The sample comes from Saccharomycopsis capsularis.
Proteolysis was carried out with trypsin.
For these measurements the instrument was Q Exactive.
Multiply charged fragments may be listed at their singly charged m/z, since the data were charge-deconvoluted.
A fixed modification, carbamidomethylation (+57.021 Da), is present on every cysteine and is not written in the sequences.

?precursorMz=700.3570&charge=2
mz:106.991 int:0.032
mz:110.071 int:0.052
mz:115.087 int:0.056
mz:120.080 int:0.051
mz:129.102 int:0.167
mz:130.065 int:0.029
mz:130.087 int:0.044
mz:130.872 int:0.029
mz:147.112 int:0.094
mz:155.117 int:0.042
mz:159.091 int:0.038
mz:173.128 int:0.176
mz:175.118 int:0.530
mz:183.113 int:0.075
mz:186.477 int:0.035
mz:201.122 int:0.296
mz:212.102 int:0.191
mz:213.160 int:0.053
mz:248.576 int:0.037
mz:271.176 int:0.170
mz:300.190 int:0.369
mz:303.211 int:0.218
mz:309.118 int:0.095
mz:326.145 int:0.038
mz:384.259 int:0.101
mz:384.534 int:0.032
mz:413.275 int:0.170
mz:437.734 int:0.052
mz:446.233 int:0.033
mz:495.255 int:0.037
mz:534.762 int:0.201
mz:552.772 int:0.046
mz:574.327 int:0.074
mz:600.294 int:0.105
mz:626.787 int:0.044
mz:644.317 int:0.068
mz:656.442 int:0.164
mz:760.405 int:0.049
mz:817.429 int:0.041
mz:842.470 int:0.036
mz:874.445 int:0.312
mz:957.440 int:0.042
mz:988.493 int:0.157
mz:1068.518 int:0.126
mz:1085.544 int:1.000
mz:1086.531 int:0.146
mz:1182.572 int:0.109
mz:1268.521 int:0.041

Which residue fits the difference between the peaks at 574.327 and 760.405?
Gap of 186.078 observed, consistent with residue mass 186.079 for tryptophan (W).

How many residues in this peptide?
13 residues long.

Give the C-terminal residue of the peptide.
It is lysine (K).

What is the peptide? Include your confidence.
LSNPNGGWGVDRK
Certainty: 99%

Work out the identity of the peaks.
y1 = 147.112, y2 = 303.211, y5 = 574.327, y6 = 760.405, y7 = 817.429, y8 = 874.445, y8²⁺ = 437.734, y9 = 988.493, y10 = 1085.544, y11²⁺ = 600.294, b2 = 201.122, y1-H2O = 129.102, y1-NH3 = 130.087, y10-NH3 = 1068.518, y10-NH3²⁺ = 534.762, y11-NH3 = 1182.572, b2-H2O = 183.113, a2 = 173.128, int NP = 212.102, int NPN = 326.145, imm. W = 159.091